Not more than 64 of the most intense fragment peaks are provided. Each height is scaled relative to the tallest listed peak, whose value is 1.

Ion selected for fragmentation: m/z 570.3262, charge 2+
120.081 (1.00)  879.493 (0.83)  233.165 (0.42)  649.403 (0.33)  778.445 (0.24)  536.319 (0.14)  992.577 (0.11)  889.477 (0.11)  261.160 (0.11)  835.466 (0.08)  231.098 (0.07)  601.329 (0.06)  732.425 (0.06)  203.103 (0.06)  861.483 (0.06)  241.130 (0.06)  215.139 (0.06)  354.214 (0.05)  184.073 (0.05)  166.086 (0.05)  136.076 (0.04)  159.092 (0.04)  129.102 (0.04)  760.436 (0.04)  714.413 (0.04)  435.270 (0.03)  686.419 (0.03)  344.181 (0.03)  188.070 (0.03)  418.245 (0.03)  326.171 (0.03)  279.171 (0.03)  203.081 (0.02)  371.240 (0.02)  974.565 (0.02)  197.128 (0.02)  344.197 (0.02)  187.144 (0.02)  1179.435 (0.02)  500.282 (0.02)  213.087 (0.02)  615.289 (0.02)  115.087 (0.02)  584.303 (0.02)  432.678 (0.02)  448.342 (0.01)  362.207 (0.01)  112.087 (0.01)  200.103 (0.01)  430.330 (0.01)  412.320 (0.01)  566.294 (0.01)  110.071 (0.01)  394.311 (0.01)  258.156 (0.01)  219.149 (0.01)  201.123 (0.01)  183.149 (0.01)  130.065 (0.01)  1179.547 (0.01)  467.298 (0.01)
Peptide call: FLTELTRLF - 99%
Modified residues: none | Theoretical neutral mass: 1138.6386 Da | Mass error: -0.7 ppm | Matched intensity: 80% | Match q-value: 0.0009 | Protein: Signal recognition particle 14 kDa protein (SRP14, P37108) | Protein positions: 9-17 | Organism: Homo sapiens | Order not fixed by the main ion series: none
Matched peaks:
ion	m/z
y1	166.086
y2	279.171
y3	435.270
y4	536.319
y5	649.403
y6	778.445
y7	879.493
y8	992.577
b2	261.160
b3	362.207
b7	861.483
b8	974.565
y3-NH3	418.245
y6-H2O	760.436
b3-H2O	344.197
a2	233.165
LT-CO internal	187.144
LT-H2O internal	197.128
TE-CO internal	203.103
TE-H2O internal	213.087
LT internal	215.139
TE internal	231.098
TR internal	258.156
LTE-H2O internal	326.171
LTE internal	344.181
LTR internal	371.240
ELTR internal	500.282
imm. R-NH3	112.087
imm. F	120.081

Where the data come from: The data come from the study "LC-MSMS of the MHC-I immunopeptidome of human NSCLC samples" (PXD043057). Organism: Homo sapiens. Experimental condition: material: lung tumor tissue; clinical group: non-small cell lung carcinoma; extract: MHC class I immunoprecipitation (W6/32), eluted peptides. No digest: the peptides were measured without adding a protease. Instrument for these spectra: orbitrap.